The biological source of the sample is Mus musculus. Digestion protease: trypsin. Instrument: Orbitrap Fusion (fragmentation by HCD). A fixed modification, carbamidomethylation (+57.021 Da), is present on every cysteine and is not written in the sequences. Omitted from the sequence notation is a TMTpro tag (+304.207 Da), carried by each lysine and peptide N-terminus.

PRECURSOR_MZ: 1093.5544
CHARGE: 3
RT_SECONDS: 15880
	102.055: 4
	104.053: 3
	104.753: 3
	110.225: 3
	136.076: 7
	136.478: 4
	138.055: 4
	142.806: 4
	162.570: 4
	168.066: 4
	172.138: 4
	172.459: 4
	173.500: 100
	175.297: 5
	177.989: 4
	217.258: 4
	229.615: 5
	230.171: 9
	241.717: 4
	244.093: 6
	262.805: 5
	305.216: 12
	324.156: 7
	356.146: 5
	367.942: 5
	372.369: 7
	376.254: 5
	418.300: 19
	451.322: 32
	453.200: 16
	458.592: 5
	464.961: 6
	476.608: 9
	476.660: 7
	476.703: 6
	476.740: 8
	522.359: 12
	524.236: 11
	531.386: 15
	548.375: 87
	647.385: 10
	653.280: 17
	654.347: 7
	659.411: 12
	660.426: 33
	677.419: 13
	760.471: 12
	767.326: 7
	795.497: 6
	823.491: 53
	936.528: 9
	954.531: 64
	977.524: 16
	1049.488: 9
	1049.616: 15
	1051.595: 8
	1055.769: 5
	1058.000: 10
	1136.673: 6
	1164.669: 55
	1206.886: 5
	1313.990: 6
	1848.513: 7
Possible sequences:
* LLEYMPLPPEEAENGENAGNEEPK (fairly high, 90%)
Calculated mass: 3277.6310 Da
Matched intensity: 63%
Cleavages seen: 11 of 23
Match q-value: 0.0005
Protein's organism: Mus musculus
Observed mass: 3277.641 Da
Peak assignments: 451.32 -> y1, 548.38 -> y2, 677.42 -> y3, 977.52 -> y6, 1058.00 -> y17²⁺, 418.30 -> b1, 531.39 -> b2, 660.43 -> b3, 823.49 -> b4, 954.53 -> b5, 1051.60 -> b6, 1164.67 -> b7, 659.41 -> y3-H2O, 1049.49 -> y17-NH3²⁺, 936.53 -> b5-H2O, 795.50 -> a4, 1136.67 -> a7, 244.09 -> internal EN, 324.16 -> internal PPE, 356.15 -> internal PEE, 453.20 -> internal PPEE, 524.24 -> internal PPEEA, 653.28 -> internal PPEEAE, 102.06 -> imm. E, 104.05 -> imm. M, 136.08 -> imm. Y, 305.22 -> intact tag